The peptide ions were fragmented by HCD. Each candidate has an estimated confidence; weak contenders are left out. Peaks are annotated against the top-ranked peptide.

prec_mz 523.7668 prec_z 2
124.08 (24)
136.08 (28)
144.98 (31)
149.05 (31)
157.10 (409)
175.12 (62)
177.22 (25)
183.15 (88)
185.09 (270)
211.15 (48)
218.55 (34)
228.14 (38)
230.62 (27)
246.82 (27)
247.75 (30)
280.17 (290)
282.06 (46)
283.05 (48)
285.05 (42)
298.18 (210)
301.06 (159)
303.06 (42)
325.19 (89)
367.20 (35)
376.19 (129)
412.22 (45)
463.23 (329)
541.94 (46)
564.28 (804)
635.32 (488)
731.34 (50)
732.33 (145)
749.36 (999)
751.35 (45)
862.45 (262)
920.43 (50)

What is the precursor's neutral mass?
It comes to 1045.519 Da, via (m/z − 1.00728) × 2.

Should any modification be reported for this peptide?
None to report.

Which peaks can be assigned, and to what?
157.10 [a2], 175.12 [y1], 183.15 [int(PL-28)], 185.09 [b2], 211.15 [int(PL)], 228.14 [int(LN)], 280.17 [b3-18], 298.18 [b3], 325.19 [int(PLN)], 376.19 [y4], 412.22 [b4], 463.23 [y5], 564.28 [y6], 635.32 [y7], 731.34 [y8-18], 732.33 [y8-17], 749.36 [y8], 862.45 [y9]

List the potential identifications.
SPLNATSGSGR 0.99